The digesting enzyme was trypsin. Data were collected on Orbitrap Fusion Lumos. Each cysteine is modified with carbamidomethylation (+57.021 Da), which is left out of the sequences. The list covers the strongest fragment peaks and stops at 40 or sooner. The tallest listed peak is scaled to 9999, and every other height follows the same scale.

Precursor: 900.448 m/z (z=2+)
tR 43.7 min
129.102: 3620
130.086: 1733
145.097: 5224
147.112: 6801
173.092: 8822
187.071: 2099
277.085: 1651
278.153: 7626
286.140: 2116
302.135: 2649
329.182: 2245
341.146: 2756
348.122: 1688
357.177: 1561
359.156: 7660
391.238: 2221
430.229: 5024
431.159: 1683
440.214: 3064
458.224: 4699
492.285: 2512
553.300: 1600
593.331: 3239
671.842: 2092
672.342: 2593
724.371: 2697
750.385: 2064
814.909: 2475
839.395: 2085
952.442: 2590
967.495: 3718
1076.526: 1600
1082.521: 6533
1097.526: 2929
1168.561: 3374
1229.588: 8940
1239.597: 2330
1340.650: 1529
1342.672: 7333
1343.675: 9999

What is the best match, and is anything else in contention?
TAEGVLFDKDMTTLMK
How sure: very strong

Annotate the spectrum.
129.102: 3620 y1-H2O
130.086: 1733 y1-NH3
145.097: 5224 a2
147.112: 6801 y1
173.092: 8822 b2
187.071: 2099 internal-EG
277.085: 1651 n/a
278.153: 7626 y2
286.140: 2116 internal-EGV
302.135: 2649 b3
329.182: 2245 n/a
341.146: 2756 b4-H2O
348.122: 1688 internal-DMT
357.177: 1561 internal-AEGV
359.156: 7660 b4
391.238: 2221 y3
430.229: 5024 a5
431.159: 1683 n/a
440.214: 3064 b5-H2O
458.224: 4699 b5
492.285: 2512 y4
553.300: 1600 b6-H2O
593.331: 3239 y5
671.842: 2092 y11^2
672.342: 2593 y11^2 isotope
724.371: 2697 y6
750.385: 2064 n/a
814.909: 2475 n/a
839.395: 2085 y7
952.442: 2590 n/a
967.495: 3718 y8
1076.526: 1600 b10
1082.521: 6533 y9
1097.526: 2929 n/a
1168.561: 3374 n/a
1229.588: 8940 y10
1239.597: 2330 n/a
1340.650: 1529 n/a
1342.672: 7333 y11
1343.675: 9999 y11 isotope
Another precursor seems to contribute: IAM(ox)ETAAGNDFAFDLAK [z=2] - y10 1097.526 | y11 1168.561 | y12 1239.597 | y13 1340.650